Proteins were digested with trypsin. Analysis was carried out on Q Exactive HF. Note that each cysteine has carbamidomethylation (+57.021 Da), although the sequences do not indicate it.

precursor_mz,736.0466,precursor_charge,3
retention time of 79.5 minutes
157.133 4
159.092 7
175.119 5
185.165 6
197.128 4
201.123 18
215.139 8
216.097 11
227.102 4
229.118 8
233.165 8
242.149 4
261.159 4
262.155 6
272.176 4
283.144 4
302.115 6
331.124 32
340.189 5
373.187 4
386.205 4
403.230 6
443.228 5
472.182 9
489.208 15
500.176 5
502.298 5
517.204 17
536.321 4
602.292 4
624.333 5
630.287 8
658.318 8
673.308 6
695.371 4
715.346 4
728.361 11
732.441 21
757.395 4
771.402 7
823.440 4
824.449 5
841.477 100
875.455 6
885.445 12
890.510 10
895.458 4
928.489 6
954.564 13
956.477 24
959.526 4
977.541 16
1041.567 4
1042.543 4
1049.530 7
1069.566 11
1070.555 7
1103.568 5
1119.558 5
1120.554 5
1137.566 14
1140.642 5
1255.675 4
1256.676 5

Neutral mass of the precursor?
Take the m/z, subtract 1.00728, multiply what remains by 3, and you get 2205.118 Da.

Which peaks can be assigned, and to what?
y1+ = 175.119; y4+ = 536.321; y6+ = 732.441; y8+ = 890.510; y9+ = 977.541; y10+ = 1137.566; b6+ = 658.318; b7+ = 771.402; b7++ = 386.205; b9+ = 885.445; b9++ = 443.228; b10+ = 956.477; b11+ = 1069.566; y9-H2O+ = 959.526; y10-H2O+ = 1119.558; y10-NH3+ = 1120.554; a10+ = 928.489; a11+ = 1041.567; precursor++ = 1103.568; internal GAL = 242.149

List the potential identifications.
RGEDSILGGALCSGTPVLFTR
Confidence in the match: firm

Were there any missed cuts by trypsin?
1, after R1.

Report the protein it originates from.
Nuclear pore complex protein Nup133 (A0A7M7G4Z3), residues 425 to 445.